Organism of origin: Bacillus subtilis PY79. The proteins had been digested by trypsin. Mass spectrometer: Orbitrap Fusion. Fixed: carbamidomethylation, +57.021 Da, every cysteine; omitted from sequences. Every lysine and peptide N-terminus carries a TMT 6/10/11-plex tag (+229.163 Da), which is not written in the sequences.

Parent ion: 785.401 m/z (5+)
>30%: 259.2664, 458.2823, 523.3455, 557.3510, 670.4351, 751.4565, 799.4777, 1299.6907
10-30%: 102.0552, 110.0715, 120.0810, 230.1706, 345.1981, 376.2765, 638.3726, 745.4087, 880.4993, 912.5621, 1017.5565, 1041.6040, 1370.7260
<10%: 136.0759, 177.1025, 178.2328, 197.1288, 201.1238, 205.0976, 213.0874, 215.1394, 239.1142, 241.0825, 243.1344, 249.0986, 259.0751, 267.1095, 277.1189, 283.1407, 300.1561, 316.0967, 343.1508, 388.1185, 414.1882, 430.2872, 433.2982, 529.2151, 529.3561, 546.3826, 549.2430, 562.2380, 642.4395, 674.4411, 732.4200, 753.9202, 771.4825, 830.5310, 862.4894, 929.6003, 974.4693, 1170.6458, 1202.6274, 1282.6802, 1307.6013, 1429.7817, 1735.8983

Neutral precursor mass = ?
Taking the proton mass 1.00728 off the m/z and then multiplying by 5 gives 3921.969 Da.

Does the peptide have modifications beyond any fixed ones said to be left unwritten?
Yes, the following: oxidation on M9.

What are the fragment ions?
Imm-E 102.0552 | Imm-H 110.0715 | Imm-F 120.0810 | int. GF-CO 177.1025 | int. GF 205.0976 | int. LE-CO 215.1394 | cleaved tag 230.1706 | int. HE-CO 239.1142 | int. LE 243.1344 | int. HE-H2O 249.0986 | int. HE 267.1095 | int. FE 277.1189 | int. PGQ 283.1407 | int. EVA 300.1561 | b(1)+ 345.1981 | y(1)+ 376.2765 | a(2)+ 430.2872 | b(2)+ 458.2823 | y(2)+ 523.3455 | a(3)+ 529.3561 | int. PGQHE 549.2430 | b(3)+ 557.3510 | y(3)+ 638.3726 | a(4)+ 642.4395 | b(4)+ 670.4351 | y(4)+ 751.4565 | a(5)+ 771.4825 | b(5)+ 799.4777 | y(5)-H2O+ 862.4894 | y(5)+ 880.4993 | b(6)+ 912.5621 | y(6)+ 1017.5565 | b(7)+ 1041.6040 | b(8)+ 1170.6458 | y(9)+ 1299.6907 | y(10)+ 1370.7260 | y(13)+ 1735.8983

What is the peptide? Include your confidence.
  DIVLELEEM(ox)GFEIEASHHEVAPGQHEIDFK (firm, 99%)

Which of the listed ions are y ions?
y1, y2, y3, y4, y5, y6, y9, y10 and y13.